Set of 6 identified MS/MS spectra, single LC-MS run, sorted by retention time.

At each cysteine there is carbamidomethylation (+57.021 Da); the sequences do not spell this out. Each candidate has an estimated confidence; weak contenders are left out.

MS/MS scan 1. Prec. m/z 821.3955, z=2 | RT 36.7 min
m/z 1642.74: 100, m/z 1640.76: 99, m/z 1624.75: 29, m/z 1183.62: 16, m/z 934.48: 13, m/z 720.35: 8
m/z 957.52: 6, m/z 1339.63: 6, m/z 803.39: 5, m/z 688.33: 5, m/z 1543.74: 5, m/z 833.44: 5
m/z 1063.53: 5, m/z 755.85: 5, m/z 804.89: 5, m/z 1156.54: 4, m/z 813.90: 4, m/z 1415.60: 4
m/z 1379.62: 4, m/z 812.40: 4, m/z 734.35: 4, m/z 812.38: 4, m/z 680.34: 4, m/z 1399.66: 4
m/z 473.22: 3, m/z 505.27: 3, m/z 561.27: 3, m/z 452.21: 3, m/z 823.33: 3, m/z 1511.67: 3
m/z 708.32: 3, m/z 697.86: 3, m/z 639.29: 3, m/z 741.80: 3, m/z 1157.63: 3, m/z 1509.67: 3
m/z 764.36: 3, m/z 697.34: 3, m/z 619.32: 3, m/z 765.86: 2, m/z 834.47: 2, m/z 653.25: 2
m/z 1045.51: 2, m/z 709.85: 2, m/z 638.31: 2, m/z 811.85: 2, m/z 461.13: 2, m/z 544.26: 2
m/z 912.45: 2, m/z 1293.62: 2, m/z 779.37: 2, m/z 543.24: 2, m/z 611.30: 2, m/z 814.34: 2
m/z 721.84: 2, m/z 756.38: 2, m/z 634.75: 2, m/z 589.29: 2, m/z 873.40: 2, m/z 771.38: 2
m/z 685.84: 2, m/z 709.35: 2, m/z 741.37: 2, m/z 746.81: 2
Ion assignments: 505.27 (y5) | 720.35 (y7) | 833.44 (y8) | 934.48 (y9) | 1063.53 (y10) | 697.34 (y13^2+) | 708.32 (b6) | 1045.51 (y10-H2O) | 638.31 (y12-NH3^2+) | 688.33 (y13-H2O^2+) | 561.27 (b5-H2O) | 812.40 (precursor-H2O^2+)
Peptide matches:
1. TFTTQETITNAESAK | 0.90

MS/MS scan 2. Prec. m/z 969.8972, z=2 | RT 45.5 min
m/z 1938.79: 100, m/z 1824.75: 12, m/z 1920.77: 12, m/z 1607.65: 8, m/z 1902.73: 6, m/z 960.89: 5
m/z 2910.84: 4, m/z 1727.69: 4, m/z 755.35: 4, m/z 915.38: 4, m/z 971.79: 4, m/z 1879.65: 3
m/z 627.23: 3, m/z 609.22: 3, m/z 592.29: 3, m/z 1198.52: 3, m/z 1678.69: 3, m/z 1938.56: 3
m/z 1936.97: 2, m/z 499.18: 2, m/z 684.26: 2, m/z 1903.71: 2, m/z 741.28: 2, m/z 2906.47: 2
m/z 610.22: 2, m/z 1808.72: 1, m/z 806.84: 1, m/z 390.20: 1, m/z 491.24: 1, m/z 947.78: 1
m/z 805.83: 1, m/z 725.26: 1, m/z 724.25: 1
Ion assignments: 390.20 (y4) | 491.24 (y5) | 592.29 (y6) | 755.35 (y7) | 915.38 (y8) | 1198.52 (y10) | 806.84 (y15^2+) | 1727.69 (y16) | 1824.75 (y17) | 499.18 (b5) | 627.23 (b6) | 684.26 (b7) | 741.28 (b8) | 609.22 (b6-H2O) | 724.25 (b8-NH3) | 960.89 (precursor-H2O^2+) | 1938.79 (precursor)
Peptide matches:
1. NPDGDQGGPWCYTTDAGK | 0.99

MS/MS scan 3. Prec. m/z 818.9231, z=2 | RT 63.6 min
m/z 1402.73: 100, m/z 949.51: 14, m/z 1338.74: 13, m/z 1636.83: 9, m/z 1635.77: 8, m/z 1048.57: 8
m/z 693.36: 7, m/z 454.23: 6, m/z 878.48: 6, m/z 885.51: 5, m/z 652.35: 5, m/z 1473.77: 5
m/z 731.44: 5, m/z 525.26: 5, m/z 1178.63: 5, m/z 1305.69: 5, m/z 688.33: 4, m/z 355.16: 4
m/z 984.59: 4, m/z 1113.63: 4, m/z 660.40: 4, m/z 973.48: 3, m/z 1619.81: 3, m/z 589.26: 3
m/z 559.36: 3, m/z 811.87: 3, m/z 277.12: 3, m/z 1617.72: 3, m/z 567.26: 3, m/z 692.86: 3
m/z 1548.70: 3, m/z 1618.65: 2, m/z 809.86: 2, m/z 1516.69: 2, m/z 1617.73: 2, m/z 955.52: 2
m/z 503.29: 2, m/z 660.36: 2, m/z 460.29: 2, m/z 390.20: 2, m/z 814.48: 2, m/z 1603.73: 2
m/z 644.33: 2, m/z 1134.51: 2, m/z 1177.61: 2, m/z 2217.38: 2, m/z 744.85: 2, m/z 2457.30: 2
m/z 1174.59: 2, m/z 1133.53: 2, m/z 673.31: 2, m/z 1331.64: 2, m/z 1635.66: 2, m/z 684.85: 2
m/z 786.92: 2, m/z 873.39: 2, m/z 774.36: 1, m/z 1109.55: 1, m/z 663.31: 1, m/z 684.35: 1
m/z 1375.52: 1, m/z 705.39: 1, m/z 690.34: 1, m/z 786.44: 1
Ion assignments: 460.29 (y4) | 559.36 (y5) | 660.40 (y6) | 731.44 (y7) | 878.48 (y8) | 949.51 (y9) | 1048.57 (y10) | 1177.61 (y11) | 1305.69 (y12) | 1402.73 (y13) | 1473.77 (y14) | 589.26 (b5) | 688.33 (b6) | 814.48 (y8-CH4SO) | 885.51 (y9-CH4SO) | 984.59 (y10-CH4SO) | 644.33 (y12-H2O^2+) | 1338.74 (y13-CH4SO) | 692.86 (y13-H2O^2+) | 693.36 (y13-NH3^2+) | 786.92 (precursor-CH4SO^2+) | 1636.83 (precursor) | 355.16 (internal PQE) | 454.23 (internal PQEV) | 525.26 (internal PQEVA)
Peptide matches:
1. YAPQEVAM(+15.99)ATVTALR | 0.99

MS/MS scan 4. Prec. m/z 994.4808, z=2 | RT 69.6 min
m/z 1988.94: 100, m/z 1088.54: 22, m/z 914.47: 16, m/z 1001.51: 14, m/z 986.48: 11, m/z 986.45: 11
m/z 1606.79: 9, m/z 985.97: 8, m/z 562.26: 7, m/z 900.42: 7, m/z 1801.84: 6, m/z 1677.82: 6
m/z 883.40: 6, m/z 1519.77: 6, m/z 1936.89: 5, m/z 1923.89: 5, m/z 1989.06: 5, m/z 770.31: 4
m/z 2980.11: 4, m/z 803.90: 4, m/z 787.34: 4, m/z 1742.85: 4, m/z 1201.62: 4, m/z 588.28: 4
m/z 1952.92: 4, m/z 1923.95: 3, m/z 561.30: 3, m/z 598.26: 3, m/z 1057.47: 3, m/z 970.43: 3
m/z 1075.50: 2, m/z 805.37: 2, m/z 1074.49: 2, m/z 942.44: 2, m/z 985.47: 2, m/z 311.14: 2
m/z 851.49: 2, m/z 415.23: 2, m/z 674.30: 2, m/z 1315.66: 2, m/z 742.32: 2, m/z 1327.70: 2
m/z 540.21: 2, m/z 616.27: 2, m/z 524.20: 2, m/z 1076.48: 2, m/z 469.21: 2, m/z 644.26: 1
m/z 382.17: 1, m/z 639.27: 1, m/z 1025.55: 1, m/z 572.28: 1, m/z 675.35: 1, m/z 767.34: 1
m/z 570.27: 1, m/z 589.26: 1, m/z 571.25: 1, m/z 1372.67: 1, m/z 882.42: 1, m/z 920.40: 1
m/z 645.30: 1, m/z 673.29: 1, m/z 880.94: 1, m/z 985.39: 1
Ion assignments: 415.23 (y4) | 562.26 (y5) | 675.35 (y6) | 914.47 (y9) | 1001.51 (y10) | 1088.54 (y11) | 1201.62 (y12) | 1315.66 (y13) | 1519.77 (y15) | 1606.79 (y16) | 803.90 (y16^2+) | 1677.82 (y17) | 311.14 (b2) | 382.17 (b3) | 469.21 (b4) | 616.27 (b5) | 673.29 (b6) | 787.34 (b7) | 900.42 (b8) | 1074.49 (b10) | 598.26 (b5-H2O) | 770.31 (b7-NH3) | 882.42 (b8-H2O) | 883.40 (b8-NH3) | 970.43 (b9-NH3) | 1057.47 (b10-NH3) | 588.28 (a5) | 645.30 (a6) | 985.47 (precursor-H2O^2+) | 985.97 (precursor-NH3^2+) | 1075.50 (b10 M+1)
Peptide matches:
1. YFASFGNLSSPAAIM(+15.99)GNPK | 0.99
Probably co-isolated: ADFKVDEDTTVQVDM(+15.99)MK, 2+, precursor 994.45. Ions: 540.21 (y4) | 561.30 (b5) | 767.34 (y6) | 805.37 (b7) | 1801.84 (y15)

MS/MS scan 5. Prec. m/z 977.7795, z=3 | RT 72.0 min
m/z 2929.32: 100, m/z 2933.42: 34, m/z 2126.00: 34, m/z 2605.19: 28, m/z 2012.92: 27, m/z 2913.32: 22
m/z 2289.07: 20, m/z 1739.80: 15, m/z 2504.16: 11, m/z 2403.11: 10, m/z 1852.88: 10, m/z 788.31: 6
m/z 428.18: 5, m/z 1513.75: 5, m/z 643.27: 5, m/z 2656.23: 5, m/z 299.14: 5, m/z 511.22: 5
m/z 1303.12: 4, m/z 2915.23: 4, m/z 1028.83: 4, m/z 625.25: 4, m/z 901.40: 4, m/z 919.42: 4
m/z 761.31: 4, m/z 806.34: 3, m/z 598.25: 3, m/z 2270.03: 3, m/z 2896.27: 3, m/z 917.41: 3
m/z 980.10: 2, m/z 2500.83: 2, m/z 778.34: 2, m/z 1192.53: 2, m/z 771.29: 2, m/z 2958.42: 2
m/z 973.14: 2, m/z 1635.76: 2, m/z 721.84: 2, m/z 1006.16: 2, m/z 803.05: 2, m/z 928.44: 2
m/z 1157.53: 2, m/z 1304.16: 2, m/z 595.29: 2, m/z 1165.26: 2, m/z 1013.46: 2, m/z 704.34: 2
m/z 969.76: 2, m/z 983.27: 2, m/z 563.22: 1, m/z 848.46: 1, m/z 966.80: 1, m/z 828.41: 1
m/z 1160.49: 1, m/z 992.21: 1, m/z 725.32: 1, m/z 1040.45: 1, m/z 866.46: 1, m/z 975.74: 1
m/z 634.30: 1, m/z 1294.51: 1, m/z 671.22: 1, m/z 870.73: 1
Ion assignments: 721.84 (y13^2+) | 1739.80 (y16) | 1852.88 (y17) | 2012.92 (y18) | 2126.00 (y19) | 2289.07 (y20) | 2403.11 (y21) | 2504.16 (y22) | 2605.19 (y23) | 1303.12 (y23^2+) | 428.18 (b3) | 643.27 (b5) | 806.34 (b6) | 919.42 (b7) | 1192.53 (b9) | 511.22 (b4-H2O) | 625.25 (b5-H2O) | 901.40 (b7-H2O) | 299.14 (a2) | 778.34 (a6)
Peptide matches:
1. YYTTNYICIPAETSVTCHGGYGYLK | 0.90

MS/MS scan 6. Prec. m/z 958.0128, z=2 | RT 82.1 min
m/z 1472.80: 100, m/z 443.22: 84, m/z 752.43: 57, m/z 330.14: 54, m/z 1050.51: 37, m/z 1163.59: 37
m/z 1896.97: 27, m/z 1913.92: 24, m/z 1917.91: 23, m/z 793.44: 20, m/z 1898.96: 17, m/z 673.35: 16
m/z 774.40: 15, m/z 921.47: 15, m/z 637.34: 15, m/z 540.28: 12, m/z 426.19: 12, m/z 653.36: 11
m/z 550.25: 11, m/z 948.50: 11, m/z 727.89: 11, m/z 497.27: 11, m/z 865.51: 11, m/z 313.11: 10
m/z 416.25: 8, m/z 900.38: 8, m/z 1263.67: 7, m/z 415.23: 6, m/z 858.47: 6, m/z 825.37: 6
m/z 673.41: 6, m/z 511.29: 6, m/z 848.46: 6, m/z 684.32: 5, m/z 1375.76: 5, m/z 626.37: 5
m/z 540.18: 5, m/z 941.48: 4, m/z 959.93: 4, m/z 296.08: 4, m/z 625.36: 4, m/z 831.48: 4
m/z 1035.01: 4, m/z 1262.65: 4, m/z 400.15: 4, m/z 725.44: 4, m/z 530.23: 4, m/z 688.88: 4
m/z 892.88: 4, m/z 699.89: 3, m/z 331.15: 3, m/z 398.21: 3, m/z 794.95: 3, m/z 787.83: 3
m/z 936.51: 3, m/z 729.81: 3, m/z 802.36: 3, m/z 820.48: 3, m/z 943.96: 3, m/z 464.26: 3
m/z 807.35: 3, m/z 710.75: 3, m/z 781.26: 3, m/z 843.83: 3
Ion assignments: 416.25 (y4) | 673.35 (y6) | 774.40 (y7) | 921.47 (y8) | 1050.51 (y9) | 1163.59 (y10) | 1262.65 (y11) | 1375.76 (y12) | 1472.80 (y13) | 793.44 (y14^2+) | 330.14 (b3) | 443.22 (b4) | 540.28 (b5) | 653.36 (b6) | 752.43 (b7) | 865.51 (b8) | 727.89 (y13-H2O^2+) | 848.46 (y15-H2O^2+) | 313.11 (b3-NH3) | 426.19 (b4-NH3) | 415.23 (a4) | 625.36 (a6)
Peptide matches:
1. SNQLPLVIEFTEQTAPK | 0.99

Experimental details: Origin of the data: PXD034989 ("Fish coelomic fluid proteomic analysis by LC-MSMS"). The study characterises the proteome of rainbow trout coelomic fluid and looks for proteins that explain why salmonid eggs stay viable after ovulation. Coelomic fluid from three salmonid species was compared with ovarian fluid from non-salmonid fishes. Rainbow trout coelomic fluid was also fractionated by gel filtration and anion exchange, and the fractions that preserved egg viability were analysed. Proteolysis: trypsin. Which instrument? timsTOF Pro.